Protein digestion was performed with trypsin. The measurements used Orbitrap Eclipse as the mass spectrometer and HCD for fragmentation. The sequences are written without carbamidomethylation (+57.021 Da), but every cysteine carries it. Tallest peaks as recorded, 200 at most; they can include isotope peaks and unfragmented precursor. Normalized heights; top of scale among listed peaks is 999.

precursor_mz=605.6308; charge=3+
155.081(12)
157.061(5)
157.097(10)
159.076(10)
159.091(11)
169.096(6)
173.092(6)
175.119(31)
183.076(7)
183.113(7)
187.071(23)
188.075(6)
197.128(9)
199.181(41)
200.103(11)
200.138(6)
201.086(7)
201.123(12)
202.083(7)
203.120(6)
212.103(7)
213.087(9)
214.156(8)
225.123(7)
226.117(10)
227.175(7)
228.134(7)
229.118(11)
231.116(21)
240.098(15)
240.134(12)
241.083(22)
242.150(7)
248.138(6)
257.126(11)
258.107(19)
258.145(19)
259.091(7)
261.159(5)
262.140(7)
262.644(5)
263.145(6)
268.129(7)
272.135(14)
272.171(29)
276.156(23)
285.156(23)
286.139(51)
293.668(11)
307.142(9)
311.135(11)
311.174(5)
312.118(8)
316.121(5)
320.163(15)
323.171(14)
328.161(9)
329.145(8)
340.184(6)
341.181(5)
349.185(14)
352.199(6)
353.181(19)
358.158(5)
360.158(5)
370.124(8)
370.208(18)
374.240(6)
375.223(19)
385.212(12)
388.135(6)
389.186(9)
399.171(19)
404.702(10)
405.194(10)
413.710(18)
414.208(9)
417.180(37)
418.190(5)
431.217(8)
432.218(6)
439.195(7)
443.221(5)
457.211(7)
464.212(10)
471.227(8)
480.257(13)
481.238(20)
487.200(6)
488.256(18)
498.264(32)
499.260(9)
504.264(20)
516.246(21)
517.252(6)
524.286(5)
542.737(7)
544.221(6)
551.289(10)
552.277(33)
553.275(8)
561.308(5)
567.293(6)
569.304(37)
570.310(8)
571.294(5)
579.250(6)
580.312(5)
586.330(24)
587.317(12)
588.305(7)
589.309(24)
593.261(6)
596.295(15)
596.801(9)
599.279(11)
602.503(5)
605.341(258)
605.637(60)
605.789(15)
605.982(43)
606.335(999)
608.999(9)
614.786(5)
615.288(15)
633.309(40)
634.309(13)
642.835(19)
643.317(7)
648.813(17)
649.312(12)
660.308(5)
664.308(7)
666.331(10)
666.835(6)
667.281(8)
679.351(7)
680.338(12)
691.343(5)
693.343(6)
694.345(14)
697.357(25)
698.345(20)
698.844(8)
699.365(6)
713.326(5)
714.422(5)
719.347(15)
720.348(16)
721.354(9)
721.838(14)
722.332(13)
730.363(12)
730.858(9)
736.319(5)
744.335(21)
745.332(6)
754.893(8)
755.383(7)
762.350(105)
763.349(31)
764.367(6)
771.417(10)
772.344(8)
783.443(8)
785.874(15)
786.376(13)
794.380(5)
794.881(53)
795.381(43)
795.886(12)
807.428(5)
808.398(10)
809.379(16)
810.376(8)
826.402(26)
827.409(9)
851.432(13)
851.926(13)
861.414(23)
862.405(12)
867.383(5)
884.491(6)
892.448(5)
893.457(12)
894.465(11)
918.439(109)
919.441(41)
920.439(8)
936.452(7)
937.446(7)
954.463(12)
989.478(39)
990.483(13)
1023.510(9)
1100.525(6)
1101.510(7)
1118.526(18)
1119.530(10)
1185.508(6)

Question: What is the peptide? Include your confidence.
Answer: QLQQAQEAGVEEEVEK
Match confidence: 98%

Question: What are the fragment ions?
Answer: y(2) +EK at 276.156 | y(3) +V at 375.223 | y(4) +E at 504.264 | y(5) +E at 633.309 | y(6) +E at 762.350 | y(7) +V at 861.414 | y(7)++ at 431.217 | y(8) +G at 918.439 | y(9) +A at 989.478 | y(10) +E at 1118.526 | b(2) +QL at 242.150 | b(3) +Q at 370.208 | b(4) +Q at 498.264 | b(5) +A at 569.304 | b(6) +Q at 697.357 | b(7) +E at 826.402 | b(9) +AG at 954.463 | y(2)-H2O at 258.145 | y(5)-H2O at 615.288 | y(6)-H2O at 744.335 | y(10)-H2O at 1100.525 | y(10)-NH3 at 1101.510 | y(11)-H2O++ at 614.786 | b(2)-NH3 at 225.123 | b(3)-H2O at 352.199 | b(3)-NH3 at 353.181 | b(4)-H2O at 480.257 | b(4)-NH3 at 481.238 | b(5)-H2O at 551.289 | b(5)-NH3 at 552.277 | b(6)-H2O at 679.351 | b(6)-NH3 at 680.338 | b(7)-H2O at 808.398 | b(7)-NH3 at 809.379 | b(9)-H2O at 936.452 | b(9)-NH3 at 937.446 | a(2) at 214.156 | GV internal at 157.097 | EA-CO internal at 173.092 | EA-H2O internal at 183.076 | QA internal at 200.103 | EA internal at 201.086 | VE-CO internal at 201.123 | AGV internal at 228.134 | VE internal at 229.118 | QE-H2O internal at 240.098 | EE-H2O internal at 241.083 | QQ internal at 257.126 | QE internal at 258.107 | EE internal at 259.091 | GVE-H2O internal at 268.129 | GVE internal at 286.139 | AQE-H2O internal at 311.135 | QQA internal at 328.161 | AQE internal at 329.145 | VEE internal at 358.158 | EEE-H2O internal at 370.124 | EEE internal at 388.135 | VEEE internal at 487.200 | b(5)-NH3 iso1 at 553.275 | b(5) iso1 at 570.310 | y(5) iso1 at 634.309 | y(6)-H2O iso1 at 745.332 | y(6) iso1 at 763.349 | b(7)-NH3 iso1 at 810.376 | b(7) iso1 at 827.409 | y(8) iso1 at 919.441 | y(8) iso2 at 920.439 | y(9) iso1 at 990.483 | y(10) iso1 at 1119.530